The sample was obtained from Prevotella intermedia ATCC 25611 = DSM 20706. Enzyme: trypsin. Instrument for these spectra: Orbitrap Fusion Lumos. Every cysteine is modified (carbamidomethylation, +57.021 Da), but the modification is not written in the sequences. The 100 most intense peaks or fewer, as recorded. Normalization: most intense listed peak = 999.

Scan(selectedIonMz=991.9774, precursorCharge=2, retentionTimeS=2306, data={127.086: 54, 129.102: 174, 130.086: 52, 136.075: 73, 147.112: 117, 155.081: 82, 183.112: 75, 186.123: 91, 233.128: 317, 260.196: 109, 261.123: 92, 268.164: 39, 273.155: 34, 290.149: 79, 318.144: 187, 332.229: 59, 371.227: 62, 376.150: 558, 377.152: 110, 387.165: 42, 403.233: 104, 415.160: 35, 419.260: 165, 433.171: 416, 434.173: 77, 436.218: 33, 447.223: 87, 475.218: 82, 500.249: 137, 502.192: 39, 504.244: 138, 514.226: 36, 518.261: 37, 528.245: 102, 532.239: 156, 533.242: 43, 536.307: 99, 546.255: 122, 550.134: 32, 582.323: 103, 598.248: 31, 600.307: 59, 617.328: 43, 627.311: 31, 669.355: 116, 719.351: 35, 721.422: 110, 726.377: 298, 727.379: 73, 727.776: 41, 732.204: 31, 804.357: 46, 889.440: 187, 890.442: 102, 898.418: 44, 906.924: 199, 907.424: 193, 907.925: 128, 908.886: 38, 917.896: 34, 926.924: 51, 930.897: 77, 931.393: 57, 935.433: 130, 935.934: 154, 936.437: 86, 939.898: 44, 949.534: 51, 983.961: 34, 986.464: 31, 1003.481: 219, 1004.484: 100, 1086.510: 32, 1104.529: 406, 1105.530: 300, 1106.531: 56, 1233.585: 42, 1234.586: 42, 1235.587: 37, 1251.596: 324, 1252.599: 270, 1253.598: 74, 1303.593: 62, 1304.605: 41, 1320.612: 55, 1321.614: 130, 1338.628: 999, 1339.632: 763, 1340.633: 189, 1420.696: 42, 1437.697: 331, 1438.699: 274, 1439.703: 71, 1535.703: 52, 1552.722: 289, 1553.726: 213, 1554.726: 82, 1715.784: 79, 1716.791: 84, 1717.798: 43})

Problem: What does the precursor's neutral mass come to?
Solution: 1981.940 Da, where the mass equals 2 times (m/z − 1.00728).

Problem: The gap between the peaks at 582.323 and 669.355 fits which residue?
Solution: The difference is 87.032, which corresponds to serine (S), residue mass 87.032.

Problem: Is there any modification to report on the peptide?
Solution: No modification to report.

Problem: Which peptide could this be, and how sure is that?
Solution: IGPYDVSFTNYGSYSGKK, probability 0.99

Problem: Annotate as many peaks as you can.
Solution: internal GP-CO = 127.086; y1-H2O = 129.102; y1-NH3 = 130.086; Imm-Y = 136.075; y1 = 147.112; internal GP = 155.081; internal GK = 186.123; internal PY-CO = 233.128; internal PY = 261.123; b3 = 268.164; internal SGK = 273.155; internal GPY = 318.144; y3 = 332.229; internal PYD = 376.150; internal PYD+i = 377.152; y4 = 419.260; internal GPYD = 433.171; internal GPYD+i = 434.173; internal YSGK = 436.218; internal PYDV = 475.218; a5 = 518.261; b5-H2O = 528.245; b5 = 546.255; y5 = 582.323; b6-H2O = 627.311; y6 = 669.355; y13^2 = 719.351; y7 = 726.377; y7+i = 727.379; y8 = 889.440; y8+i = 890.442; y16-NH3^2 = 898.418; y16^2 = 906.924; y16^2+i = 907.424; y16^2+2i = 907.925; y17-NH3^2 = 926.924; y17^2 = 935.433; y17^2+i = 935.934; y17^2+2i = 936.437; y9-NH3 = 986.464; y9 = 1003.481; y9+i = 1004.484; y10-H2O = 1086.510; y10 = 1104.529; y10+i = 1105.530; y10+2i = 1106.531; y11-H2O = 1233.585; y11-H2O+i = 1234.586; y11-H2O+2i = 1235.587; y11 = 1251.596; y11+i = 1252.599; y11+2i = 1253.598; y12-H2O = 1320.612; y12 = 1338.628; y12+i = 1339.632; y12+2i = 1340.633; y13 = 1437.697; y13+i = 1438.699; y13+2i = 1439.703; y14-NH3 = 1535.703; y14 = 1552.722; y14+i = 1553.726; y14+2i = 1554.726; y15 = 1715.784; y15+i = 1716.791; y15+2i = 1717.798